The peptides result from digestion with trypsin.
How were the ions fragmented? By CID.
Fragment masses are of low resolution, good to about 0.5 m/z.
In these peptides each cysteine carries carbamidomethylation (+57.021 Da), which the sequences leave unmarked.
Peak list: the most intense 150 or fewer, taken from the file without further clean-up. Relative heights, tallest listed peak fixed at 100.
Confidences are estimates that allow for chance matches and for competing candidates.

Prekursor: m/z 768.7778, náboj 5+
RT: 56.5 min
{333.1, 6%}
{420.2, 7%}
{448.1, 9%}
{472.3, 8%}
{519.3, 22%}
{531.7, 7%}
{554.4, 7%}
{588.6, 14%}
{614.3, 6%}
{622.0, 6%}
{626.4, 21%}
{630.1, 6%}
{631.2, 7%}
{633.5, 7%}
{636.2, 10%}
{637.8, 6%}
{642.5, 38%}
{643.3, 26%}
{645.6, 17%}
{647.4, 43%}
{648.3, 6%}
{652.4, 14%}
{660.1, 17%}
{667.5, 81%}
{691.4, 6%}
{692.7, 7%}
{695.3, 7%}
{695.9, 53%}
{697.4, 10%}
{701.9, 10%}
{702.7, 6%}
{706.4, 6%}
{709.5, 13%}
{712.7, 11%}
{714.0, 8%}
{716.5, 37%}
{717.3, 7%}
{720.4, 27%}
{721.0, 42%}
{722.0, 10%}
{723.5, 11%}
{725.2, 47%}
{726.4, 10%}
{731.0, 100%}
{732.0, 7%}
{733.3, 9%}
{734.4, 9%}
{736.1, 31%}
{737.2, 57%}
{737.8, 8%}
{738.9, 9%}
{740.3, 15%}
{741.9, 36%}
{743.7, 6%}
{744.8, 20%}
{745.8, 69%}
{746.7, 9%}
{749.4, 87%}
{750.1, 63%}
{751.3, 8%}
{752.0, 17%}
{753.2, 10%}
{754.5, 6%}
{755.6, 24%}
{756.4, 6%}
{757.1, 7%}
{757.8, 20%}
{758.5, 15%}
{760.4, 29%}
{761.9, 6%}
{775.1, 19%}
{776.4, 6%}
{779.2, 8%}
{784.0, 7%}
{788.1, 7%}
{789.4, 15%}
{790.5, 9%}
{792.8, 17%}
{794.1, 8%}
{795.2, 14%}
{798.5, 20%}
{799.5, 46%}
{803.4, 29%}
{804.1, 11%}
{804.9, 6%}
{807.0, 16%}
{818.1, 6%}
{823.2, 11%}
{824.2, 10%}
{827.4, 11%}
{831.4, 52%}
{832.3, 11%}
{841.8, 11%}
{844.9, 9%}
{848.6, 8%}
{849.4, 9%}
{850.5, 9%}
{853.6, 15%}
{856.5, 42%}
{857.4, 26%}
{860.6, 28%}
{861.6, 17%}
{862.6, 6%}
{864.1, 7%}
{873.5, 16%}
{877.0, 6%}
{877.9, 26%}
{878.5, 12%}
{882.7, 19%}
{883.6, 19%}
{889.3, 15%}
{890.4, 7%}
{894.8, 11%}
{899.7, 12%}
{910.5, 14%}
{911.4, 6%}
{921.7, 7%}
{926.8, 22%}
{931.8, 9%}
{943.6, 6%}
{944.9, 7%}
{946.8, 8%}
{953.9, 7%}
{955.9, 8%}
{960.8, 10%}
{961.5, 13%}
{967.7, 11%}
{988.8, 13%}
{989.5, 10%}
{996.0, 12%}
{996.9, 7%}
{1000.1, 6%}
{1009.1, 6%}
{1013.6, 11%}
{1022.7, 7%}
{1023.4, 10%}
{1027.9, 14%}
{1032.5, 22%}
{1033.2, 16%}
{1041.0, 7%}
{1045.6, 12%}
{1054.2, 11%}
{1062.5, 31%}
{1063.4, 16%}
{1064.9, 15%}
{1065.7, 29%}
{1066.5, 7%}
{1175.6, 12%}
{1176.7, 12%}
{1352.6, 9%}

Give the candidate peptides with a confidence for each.
KGS(ph)LADGPEENKEQAEVAGVKPNHVLTTGGVQADASR
Est. probability: 0.99

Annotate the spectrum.
  333.1 y3
  519.3 y5
  647.4 y6
  803.4 y8
  860.6 y9
  961.5 y10
  1062.5 y11
  1175.6 y12
  989.5 y20^2
  736.1 y22^3
  652.4 b6
  967.7 b18^2
  996.0 b19^2
  943.6 y10-H2O
  554.4 b6-H3PO4
  789.4 b8-NH3
  448.1 y4 or b4-H2O
  856.5 b24^3 or b25-H3PO4^3
  1045.6 b20^2 or y11-NH3
  749.4 p-H3PO4^5
  648.3 y6 13C
  790.5 b8-NH3 13C
  861.6 y9 13C
  1063.4 y11 13C

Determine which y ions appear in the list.
y3, y5, y6, y8, y9, y10, y11, y12, y20 and y22.

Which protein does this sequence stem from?
Myosin light chain kinase 3 (Mylk3, Q3UIZ8), residues 153 to 189.

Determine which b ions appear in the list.
b6, b18 and b19.